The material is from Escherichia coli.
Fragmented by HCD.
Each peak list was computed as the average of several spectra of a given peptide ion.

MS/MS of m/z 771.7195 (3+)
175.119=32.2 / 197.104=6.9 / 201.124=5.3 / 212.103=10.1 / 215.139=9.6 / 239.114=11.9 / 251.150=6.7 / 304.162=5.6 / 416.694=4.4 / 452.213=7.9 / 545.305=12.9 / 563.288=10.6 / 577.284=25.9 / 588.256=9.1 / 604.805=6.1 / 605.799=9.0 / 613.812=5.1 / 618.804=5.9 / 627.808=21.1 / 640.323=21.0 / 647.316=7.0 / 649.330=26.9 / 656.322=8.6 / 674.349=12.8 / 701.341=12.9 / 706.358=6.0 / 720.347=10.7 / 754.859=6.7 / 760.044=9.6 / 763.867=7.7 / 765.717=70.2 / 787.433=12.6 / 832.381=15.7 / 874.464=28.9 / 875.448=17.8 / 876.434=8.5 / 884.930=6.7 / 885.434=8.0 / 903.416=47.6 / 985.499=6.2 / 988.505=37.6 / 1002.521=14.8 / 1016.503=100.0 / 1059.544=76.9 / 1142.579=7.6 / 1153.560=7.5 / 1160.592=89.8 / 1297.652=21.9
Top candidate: GRMNELMALHTGQSLEQIER
Est. probability: 99%
Not ruled out: none found
Theoretical neutral mass: 2312.1365 Da
Bonds covered: 14 of 19
Source protein: ATP-dependent Clp protease proteolytic subunit (clpP, P0A6G7)
Position in protein: 161-180
Species: Escherichia coli
Order taken from the database: G1-E5, Q17-I18
Ions assigned: {"b9": 1016.503, "y10": 1160.592, "y9": 1059.544, "parent-H2O+++": 765.717, "b8": 903.416, "a9": 988.505, "y1": 175.119, "y7": 874.464, "y11++": 649.330, "b10++": 577.284, "y11": 1297.652, "b11++": 627.808, "y11-H2O++": 640.323, "b7": 832.381, "y8": 1002.521, "y4": 545.305, "b6": 701.341, "y5": 674.349, "y6": 787.433, "internal HT": 239.114, "b13++": 720.347, "b5": 588.256, "b12++": 656.322, "b16++ iso1": 885.434, "b8++": 452.213, "b14++": 763.867, "y10-H2O": 1142.579, "b10": 1153.560, "b12-H2O++": 647.316, "b2-NH3": 197.104, "internal LH": 251.150, "b14-H2O++": 754.859, "b16++": 884.930, "y8-NH3": 985.499, "b11-H2O++": 618.804, "y2": 304.162, "internal SL": 201.124, "b7++": 416.694}